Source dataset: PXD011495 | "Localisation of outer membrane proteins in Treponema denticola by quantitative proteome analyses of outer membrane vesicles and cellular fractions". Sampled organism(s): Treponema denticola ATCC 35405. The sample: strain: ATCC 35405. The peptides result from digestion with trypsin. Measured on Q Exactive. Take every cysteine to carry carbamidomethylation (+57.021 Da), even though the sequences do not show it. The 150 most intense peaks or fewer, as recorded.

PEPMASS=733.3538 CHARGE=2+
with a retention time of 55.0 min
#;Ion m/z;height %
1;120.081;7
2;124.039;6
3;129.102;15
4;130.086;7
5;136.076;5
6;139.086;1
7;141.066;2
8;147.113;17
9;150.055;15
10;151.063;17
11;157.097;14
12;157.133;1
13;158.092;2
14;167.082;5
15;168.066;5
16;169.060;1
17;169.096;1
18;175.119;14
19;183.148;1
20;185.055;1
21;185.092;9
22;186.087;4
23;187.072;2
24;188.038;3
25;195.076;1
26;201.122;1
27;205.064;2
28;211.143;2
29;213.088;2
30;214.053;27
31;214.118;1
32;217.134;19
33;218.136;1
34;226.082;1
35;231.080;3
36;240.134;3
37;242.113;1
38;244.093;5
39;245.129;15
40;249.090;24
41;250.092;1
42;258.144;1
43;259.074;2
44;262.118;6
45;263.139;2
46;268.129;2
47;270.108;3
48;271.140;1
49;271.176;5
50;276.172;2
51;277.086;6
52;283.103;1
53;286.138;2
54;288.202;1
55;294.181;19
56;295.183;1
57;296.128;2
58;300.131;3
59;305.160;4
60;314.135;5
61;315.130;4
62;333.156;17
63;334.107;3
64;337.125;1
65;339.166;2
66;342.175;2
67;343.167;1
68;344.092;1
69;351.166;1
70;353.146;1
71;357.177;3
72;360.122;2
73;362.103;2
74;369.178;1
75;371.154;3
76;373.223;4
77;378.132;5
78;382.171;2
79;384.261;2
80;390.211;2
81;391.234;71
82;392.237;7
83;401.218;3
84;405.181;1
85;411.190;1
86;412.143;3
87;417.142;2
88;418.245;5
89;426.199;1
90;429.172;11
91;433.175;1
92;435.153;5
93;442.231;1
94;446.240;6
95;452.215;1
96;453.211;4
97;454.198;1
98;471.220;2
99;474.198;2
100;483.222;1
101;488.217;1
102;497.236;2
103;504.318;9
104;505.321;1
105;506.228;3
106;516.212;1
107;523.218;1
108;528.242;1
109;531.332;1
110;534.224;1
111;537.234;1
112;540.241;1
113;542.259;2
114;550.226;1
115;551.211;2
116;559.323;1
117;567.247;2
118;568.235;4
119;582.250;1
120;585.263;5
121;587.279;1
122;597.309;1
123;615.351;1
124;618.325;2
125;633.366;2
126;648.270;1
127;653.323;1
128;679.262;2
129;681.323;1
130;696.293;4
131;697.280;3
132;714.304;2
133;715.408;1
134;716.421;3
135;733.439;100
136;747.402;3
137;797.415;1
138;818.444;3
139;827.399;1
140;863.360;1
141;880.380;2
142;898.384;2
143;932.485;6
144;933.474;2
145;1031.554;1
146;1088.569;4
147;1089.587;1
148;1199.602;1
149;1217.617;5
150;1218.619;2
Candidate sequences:
- TM(+15.99)EGVNANEIPFK (confidence 99%)
Mods: oxidation on M2; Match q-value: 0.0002; From protein: Arginine deiminase (arcA, Q73QJ2); Organism: Treponema denticola; Order not fixed by the main ion series: T1-M2
Identified fragments: y3 at 391.234; b2 at 249.090; y2 at 294.181; y1 at 147.113; y1-H2O at 129.102; int. NANE at 429.172; b2-CH4SO at 185.092; y4 at 504.318; y3 isotope at 392.237; imm(F) at 120.081; y1-NH3 at 130.086; y8 at 932.485; b4 at 435.153; b3-CH4SO at 314.135; b3 at 378.132; y11 at 1217.617; int. ANE at 315.130; y10 at 1088.569; y3-H2O at 373.223; b2-H2O at 231.080; int. M(+15.99)EG at 334.107; a5 at 506.228; y7 at 818.444; int. NEI at 357.177; y6 at 747.402; int. NAN at 300.131; b4-CH4SO at 371.154; y2-H2O at 276.172; b3-H2O at 360.122; b4-H2O at 417.142; y11 isotope at 1218.619; int. EGV-H2O at 268.129; b9-CH4SO at 898.384; int. GVNA at 342.175; y5 at 633.366; int. NEI-H2O at 339.166; int. EGV at 286.138; b5-H2O at 516.212; b5 at 534.224; y9 at 1031.554; y4 isotope at 505.321; int. GVN at 271.140; y2 isotope at 295.183; int. M(+15.99)EGV at 433.175; b2 isotope at 250.092; y11-H2O at 1199.602; b6 at 648.270; y5-H2O at 615.351